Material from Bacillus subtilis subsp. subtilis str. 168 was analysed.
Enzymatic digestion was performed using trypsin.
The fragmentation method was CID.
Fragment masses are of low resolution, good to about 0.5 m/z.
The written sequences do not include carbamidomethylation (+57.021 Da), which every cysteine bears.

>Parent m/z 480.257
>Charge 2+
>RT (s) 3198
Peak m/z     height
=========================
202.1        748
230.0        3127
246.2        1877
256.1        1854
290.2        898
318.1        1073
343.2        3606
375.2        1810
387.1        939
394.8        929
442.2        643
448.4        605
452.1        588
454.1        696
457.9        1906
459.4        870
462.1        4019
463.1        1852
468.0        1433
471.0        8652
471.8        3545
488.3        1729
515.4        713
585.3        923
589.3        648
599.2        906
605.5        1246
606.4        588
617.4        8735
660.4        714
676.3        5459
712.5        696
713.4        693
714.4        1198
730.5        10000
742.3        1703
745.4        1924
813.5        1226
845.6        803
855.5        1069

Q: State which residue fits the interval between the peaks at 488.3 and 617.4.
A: For a gap of 129.1, the match is glutamate (E), with residue mass 129.0.

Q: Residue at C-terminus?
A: Lysine, written K.

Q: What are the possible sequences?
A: NDIEIEVK
Est. probability: 0.99

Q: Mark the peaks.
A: 730.5 -> y6, 617.4 -> y5, 471.0 -> precursor-H2O++, 343.2 -> b3, 230.0 -> b2, 246.2 -> y2, 375.2 -> y3, 488.3 -> y4, 813.5 -> b7, 714.4 -> b6, 585.3 -> b5, 845.6 -> y7, 202.1 -> a2, 454.1 -> b4-H2O, 712.5 -> y6-H2O

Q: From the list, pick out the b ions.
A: b2, b3, b5, b6 and b7.